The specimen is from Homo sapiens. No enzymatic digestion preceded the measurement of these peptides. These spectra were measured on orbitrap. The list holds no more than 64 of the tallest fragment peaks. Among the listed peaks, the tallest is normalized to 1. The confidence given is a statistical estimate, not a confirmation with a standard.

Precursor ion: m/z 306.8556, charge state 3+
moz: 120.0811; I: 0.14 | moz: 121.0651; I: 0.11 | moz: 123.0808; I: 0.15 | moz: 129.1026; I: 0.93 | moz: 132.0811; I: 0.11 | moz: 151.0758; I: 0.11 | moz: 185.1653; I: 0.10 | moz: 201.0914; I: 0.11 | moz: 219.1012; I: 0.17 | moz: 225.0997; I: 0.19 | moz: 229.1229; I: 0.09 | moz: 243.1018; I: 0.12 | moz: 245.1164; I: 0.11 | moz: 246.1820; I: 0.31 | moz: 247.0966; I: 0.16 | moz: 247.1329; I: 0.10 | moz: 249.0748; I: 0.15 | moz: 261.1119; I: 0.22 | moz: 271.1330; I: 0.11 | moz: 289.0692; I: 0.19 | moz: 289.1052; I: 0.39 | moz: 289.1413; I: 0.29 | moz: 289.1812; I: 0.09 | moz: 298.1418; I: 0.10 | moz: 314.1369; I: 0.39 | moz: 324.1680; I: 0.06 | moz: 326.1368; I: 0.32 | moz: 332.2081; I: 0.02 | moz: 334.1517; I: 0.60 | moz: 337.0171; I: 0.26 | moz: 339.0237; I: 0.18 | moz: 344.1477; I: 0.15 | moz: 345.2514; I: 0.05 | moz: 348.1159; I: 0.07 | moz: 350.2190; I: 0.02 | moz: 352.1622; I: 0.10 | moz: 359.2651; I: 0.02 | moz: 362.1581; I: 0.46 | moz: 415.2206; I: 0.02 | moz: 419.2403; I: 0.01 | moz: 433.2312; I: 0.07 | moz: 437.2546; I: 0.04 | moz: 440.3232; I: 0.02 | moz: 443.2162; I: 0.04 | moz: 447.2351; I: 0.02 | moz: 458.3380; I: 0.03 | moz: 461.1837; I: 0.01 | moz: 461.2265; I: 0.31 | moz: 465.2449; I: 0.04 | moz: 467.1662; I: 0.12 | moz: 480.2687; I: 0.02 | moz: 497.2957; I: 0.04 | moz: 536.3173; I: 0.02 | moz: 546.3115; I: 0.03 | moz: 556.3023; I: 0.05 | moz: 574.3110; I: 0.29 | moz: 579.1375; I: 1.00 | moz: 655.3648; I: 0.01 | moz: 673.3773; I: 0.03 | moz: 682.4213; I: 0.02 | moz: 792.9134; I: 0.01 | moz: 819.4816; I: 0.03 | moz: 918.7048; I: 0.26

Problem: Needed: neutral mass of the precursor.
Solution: First m/z − 1.00728, then × 3: 917.545 Da.

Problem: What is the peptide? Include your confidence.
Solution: HSHVLVKV (0.99)

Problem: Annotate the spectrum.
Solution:
362.1581 → b3
246.1820 → y2
461.2265 → b4
574.3110 → b5
225.0997 → b2
344.1477 → b3-H2O
433.2312 → a4
556.3023 → b5-H2O
345.2514 → y3
443.2162 → b4-H2O
458.3380 → y4
673.3773 → b6
440.3232 → y4-H2O
655.3648 → b6-H2O